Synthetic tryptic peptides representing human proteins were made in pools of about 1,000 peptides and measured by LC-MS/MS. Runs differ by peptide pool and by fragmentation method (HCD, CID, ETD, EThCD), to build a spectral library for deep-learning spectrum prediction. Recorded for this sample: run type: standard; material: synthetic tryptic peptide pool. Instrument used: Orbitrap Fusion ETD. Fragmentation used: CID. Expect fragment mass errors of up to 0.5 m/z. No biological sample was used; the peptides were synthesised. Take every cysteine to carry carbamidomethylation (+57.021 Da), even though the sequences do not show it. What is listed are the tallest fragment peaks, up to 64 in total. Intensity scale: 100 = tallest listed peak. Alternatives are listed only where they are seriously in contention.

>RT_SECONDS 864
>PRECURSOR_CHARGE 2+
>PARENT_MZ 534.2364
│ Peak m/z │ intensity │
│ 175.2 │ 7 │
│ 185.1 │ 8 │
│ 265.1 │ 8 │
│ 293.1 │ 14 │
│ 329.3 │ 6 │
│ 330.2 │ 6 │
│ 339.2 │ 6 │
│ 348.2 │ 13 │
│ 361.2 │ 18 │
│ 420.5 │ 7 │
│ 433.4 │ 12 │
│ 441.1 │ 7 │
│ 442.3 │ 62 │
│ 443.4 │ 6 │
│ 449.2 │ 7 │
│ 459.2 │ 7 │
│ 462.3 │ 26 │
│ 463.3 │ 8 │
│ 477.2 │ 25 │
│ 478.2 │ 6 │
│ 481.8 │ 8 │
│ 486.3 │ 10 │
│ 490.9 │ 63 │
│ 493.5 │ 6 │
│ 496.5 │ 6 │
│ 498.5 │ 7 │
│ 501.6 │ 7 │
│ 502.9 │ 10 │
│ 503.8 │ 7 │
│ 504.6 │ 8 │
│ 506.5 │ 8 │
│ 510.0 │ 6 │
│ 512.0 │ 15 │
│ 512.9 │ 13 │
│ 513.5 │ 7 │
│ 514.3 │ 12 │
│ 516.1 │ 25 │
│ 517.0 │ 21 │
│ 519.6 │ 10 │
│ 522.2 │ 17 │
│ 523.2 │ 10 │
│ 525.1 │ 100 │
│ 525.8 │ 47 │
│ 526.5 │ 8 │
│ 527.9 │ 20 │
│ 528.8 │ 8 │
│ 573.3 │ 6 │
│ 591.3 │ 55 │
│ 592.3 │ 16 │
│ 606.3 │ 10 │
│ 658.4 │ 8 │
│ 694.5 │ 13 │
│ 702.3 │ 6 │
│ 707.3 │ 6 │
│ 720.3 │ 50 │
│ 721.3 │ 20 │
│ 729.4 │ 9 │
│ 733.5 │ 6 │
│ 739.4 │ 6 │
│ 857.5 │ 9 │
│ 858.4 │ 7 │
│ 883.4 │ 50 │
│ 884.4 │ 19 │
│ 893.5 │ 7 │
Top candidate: SPYEETGER
Match confidence: 0.99
Alternative assignments: -
Formula: C44H66N12O19; Bonds covered: 7 of 8; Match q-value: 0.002; Stretches of unproven order: G7-E8
Peak identities: 525.1 is precursor-H2O++ | 490.9 is y8++ | 442.3 is y7++ | 591.3 is y5 | 720.3 is y6 | 883.4 is y7 | 462.3 is y4 | 477.2 is b4 | 721.3 is y6 M+1 | 884.4 is y7 M+1 | 361.2 is y3 | 592.3 is y5 M+1 | 348.2 is b3 | 606.3 is b5 | 463.3 is y4 M+1 | 185.1 is b2 | 175.2 is y1 | 459.2 is b4-H2O | 893.5 is b8 | 449.2 is a4 | 330.2 is b3-H2O | 478.2 is b4 M+1 | 707.3 is b6 | 702.3 is y6-H2O | 573.3 is y5-H2O